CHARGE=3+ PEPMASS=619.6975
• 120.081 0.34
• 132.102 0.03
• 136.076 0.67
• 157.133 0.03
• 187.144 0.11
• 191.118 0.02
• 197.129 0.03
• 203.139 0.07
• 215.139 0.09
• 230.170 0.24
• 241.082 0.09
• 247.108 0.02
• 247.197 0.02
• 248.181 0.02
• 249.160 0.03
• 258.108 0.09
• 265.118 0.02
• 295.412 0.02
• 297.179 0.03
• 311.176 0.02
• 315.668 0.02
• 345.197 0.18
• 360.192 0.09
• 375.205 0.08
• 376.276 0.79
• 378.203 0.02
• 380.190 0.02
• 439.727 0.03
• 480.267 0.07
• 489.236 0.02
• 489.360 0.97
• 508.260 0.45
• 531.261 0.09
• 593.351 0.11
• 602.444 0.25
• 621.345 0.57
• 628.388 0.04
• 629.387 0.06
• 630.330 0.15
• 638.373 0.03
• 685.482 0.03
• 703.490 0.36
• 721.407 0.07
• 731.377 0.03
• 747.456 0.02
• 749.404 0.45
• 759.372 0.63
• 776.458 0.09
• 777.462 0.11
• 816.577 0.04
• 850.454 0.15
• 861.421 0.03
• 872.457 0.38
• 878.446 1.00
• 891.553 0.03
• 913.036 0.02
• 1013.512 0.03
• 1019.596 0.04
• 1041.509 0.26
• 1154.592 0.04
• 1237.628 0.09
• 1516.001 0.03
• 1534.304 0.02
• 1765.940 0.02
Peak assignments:
376.276 y1
489.360 y2
602.444 y3
703.490 y4
816.577 y5
345.197 b1
508.260 b2
621.345 b3
749.404 b4
878.446 b5
1041.509 b6
1154.592 b7
685.482 y4-H2O
861.421 b5-NH3
1237.628 b8-H2O
480.267 a2
593.351 a3
721.407 a4
850.454 a5
1013.512 a6
187.144 int(LT-CO)
197.129 int(LT-H2O)
215.139 int(LT)
258.108 int(QE)
360.192 int(YLT-H2O)
378.203 int(YLT)
136.076 immonium Y
230.170 intact tag
Shortlist:
1. (+229.16)-DYIQEYLTLLK(+229.16) 0.99
Modified residues: a TMT 6/10/11-plex tag on the N-terminus and a TMT 6/10/11-plex tag on K11; Calculated mass: 1856.0701 Da; Precursor mass error: +0.3 ppm; Intensity explained: 73%; Bonds covered: 10 of 10; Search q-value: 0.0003; Source protein: E3 ubiquitin-protein ligase RNF213 (RNF213, Q63HN8); Position in protein: 4148-4158; Taxon: Homo sapiens; Measured neutral mass: 1856.071 Da; Stretches of unproven order: none

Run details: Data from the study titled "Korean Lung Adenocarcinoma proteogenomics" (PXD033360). Origin (species): Homo sapiens. Sample conditions: material: lung tissue; clinical group: never-smoker lung adenocarcinoma without EGFR or ALK alteration; extract: tryptic peptides, high-pH reversed-phase fraction, global proteome; fraction: 12. Protein digestion was performed with trypsin. Instrument used: Q Exactive. Fragmentation used: HCD.